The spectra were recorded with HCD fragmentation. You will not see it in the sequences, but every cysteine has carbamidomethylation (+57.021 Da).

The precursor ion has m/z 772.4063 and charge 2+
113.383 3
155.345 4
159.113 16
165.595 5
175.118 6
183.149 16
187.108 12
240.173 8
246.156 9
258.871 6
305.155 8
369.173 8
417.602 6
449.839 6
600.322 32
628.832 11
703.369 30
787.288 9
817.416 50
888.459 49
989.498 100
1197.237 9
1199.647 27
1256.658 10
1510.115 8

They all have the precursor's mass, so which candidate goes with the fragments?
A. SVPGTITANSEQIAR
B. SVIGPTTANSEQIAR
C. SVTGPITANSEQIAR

Candidate C, SVTGPITANSEQIAR. Matched fragment ions of the b and y series: 7 for A, 7 for B and 11 for C.

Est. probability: 0.99
Marked peaks:
a2: 159.113
y1: 175.118
b2: 187.108
y2: 246.156
y11^2: 600.322
y12^2: 628.832
y6: 703.369
y7: 817.416
y8: 888.459
y9: 989.498
y11: 1199.647
y12: 1256.658